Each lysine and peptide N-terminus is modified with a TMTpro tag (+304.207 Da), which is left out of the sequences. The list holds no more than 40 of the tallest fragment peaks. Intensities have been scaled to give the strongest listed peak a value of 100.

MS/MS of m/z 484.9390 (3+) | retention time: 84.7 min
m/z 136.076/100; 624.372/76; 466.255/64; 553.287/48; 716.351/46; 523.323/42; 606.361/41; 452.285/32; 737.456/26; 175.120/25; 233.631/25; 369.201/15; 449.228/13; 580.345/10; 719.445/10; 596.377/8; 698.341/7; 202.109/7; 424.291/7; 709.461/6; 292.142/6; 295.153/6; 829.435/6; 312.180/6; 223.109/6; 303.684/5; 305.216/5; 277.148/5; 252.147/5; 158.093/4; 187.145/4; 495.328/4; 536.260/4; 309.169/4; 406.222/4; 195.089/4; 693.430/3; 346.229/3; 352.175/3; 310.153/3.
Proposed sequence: FATLYSPGHR - confident, 99%
Precursor error: +7.3 ppm
Explained intensity: 92%
Cleavages seen: 9 of 9
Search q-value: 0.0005
Protein match: Endonuclease domain-containing 1 protein (Endod1, Q8C522)
Measured neutral mass: 1451.795 Da
Order not shown by the fragments: none
Labelled peaks:
m/z 136.08: immonium Y
m/z 158.09: y1-NH3
m/z 175.12: y1
m/z 195.09: internal GH
m/z 233.63: y4^2
m/z 277.15: y5^2
m/z 292.14: internal PGH
m/z 295.15: y2-NH3
m/z 305.22: intact tag
m/z 312.18: y2
m/z 352.18: y3-NH3
m/z 369.20: y3
m/z 424.29: a1
m/z 449.23: y4-NH3
m/z 452.29: b1
m/z 466.26: y4
m/z 495.33: a2
m/z 523.32: b2
m/z 536.26: y5-NH3
m/z 553.29: y5
m/z 596.38: a3
m/z 606.36: b3-H2O
m/z 624.37: b3
m/z 698.34: y6-H2O
m/z 709.46: a4
m/z 716.35: y6
m/z 719.45: b4-H2O
m/z 737.46: b4
m/z 829.44: y7

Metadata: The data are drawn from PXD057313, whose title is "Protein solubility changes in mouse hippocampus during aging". Sample: Mus musculus. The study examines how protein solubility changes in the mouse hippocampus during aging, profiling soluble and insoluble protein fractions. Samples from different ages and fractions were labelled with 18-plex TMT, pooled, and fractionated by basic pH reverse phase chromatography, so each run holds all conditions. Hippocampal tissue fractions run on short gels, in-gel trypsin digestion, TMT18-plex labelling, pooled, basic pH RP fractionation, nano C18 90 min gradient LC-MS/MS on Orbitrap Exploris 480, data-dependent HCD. Proteins were cut into peptides with trypsin. The measurements used Orbitrap Exploris 480 as the mass spectrometer and HCD for fragmentation.